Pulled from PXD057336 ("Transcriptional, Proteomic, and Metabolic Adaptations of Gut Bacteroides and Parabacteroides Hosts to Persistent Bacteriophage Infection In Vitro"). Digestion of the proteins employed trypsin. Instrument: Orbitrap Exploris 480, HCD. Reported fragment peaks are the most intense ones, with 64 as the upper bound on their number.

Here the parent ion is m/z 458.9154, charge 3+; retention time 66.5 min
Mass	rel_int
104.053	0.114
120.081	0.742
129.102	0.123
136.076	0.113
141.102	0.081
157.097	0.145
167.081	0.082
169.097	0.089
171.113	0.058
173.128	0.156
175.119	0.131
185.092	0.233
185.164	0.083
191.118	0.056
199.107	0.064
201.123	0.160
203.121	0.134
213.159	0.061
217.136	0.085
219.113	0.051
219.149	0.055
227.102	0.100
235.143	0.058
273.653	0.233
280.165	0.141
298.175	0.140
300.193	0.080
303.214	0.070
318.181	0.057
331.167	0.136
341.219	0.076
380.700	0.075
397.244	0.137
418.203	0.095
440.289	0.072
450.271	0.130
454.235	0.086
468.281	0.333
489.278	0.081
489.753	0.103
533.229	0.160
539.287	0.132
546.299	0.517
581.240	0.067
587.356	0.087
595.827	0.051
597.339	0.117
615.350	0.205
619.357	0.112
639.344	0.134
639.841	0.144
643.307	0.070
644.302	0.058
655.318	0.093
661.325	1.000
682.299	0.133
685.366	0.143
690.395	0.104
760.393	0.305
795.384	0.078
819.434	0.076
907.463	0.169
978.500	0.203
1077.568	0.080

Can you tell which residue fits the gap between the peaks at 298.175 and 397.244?
The two peaks differ by 99.069; this matches valine (V), residue mass 99.068.

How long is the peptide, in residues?
Peptide length = 13 residues.

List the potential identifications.
PSIVAFVDGGERK
How sure: very high

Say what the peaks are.
mz,ion
303.214,y2+
489.278,y4+
546.299,y5+
273.653,y5++
661.325,y6+
331.167,y6++
760.393,y7+
380.700,y7++
907.463,y8+
454.235,y8++
978.500,y9+
489.753,y9++
1077.568,y10+
539.287,y10++
595.827,y11++
639.344,y12++
185.092,b2+
298.175,b3+
397.244,b4+
468.281,b5+
615.350,b6+
129.102,y1-H2O+
644.302,y6-NH3+
167.081,b2-H2O+
280.165,b3-H2O+
450.271,b5-H2O+
597.339,b6-H2O+
157.097,a2+
440.289,a5+
587.356,a6+
171.113,internal-VA
173.128,internal-SI-CO
185.164,internal-IV-CO
191.118,internal-AF-CO
201.123,internal-SI
213.159,internal-IV
219.113,internal-AF
300.193,internal-SIV
318.181,internal-VAF
120.081,imm F
639.841,y12++ M+1

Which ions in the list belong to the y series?
y2, y4, y5, y6, y7, y8, y9, y10, y11 and y12.